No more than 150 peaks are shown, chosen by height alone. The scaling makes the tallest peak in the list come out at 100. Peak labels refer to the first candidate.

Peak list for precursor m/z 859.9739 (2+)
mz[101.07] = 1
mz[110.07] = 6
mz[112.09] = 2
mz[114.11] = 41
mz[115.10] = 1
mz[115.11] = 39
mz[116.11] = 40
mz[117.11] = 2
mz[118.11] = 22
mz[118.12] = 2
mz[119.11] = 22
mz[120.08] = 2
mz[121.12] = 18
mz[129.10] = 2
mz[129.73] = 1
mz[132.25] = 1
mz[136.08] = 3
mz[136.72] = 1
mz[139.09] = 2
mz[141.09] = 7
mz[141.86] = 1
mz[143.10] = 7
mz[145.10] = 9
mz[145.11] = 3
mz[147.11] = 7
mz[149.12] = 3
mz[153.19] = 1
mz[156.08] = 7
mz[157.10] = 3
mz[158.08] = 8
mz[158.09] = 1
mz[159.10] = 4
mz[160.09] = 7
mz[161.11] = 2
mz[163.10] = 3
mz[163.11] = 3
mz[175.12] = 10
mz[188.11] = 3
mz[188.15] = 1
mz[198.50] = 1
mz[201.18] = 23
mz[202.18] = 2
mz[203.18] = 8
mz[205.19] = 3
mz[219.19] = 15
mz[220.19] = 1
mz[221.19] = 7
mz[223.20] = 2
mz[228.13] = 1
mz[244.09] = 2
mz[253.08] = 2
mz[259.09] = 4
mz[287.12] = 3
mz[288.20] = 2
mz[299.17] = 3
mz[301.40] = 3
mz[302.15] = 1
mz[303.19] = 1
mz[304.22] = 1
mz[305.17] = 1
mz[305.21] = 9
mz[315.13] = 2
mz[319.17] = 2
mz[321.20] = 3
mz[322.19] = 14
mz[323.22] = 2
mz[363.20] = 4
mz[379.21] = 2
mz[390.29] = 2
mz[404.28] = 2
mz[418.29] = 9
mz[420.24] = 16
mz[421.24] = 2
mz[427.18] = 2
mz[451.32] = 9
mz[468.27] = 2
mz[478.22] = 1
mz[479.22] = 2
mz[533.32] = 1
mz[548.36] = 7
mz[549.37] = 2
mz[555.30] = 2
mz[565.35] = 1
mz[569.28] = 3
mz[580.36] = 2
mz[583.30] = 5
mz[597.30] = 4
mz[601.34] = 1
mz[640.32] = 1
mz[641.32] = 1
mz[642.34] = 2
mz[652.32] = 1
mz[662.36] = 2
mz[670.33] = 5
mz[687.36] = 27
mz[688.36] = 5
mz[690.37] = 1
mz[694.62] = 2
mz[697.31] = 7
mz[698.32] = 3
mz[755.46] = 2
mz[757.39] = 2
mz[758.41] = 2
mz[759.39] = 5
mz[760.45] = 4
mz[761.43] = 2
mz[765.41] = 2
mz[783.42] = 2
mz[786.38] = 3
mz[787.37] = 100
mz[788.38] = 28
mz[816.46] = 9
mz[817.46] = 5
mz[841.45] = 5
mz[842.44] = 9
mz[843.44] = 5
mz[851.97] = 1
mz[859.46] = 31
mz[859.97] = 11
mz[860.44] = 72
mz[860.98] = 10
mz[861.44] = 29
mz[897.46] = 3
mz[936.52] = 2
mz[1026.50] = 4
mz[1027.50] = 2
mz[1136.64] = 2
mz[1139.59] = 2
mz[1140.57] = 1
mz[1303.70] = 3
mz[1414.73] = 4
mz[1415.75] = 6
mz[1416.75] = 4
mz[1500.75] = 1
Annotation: 451.32 -> y1 +K[iTRAQ8plex]; 580.36 -> y2 +E; 936.52 -> y5 +NEL; 1136.64 -> y7 +SI; 420.24 -> b1 +[iTRAQ8plex]-D; 583.30 -> b2 +Y; 670.33 -> b3 +S; 783.42 -> b4 +I; 897.46 -> b5 +N; 1026.50 -> b6 +E; 1139.59 -> b7 +L; 652.32 -> b3-H2O; 765.41 -> b4-H2O; 642.34 -> a3; 859.97 -> precursor++; 136.08 -> imm Y; 114.11 -> reporter ion; 115.11 -> reporter ion; 116.11 -> reporter ion; 117.11 -> reporter ion; 118.11 -> reporter ion; 118.12 -> reporter ion; 119.11 -> reporter ion; 121.12 -> reporter ion; 421.24 -> b1 M+1; 1027.50 -> b6 M+1
Sequences that fit:
  [iTRAQ8plex]-DYSINELEK[iTRAQ8plex] | strong
Mods: an iTRAQ 8-plex tag on the N-terminus and an iTRAQ 8-plex tag on K9
Molecular formula: C62[13C]14H123N17[15N]2O25
Mass error: -0.9 ppm
Intensity explained: 28%
Bonds covered: 8 of 8
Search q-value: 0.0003

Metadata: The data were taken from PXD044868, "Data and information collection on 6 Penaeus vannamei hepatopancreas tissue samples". The material is from Penaeus vannamei. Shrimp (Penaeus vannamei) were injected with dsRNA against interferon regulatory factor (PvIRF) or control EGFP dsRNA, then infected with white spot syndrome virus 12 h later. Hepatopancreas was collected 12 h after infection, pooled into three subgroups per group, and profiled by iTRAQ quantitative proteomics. Experimental condition: material: hepatopancreas; treatment: white spot syndrome virus infection; time: 12 h post infection. Enzymatic digestion was performed using trypsin. Instrument used: Q Exactive HF.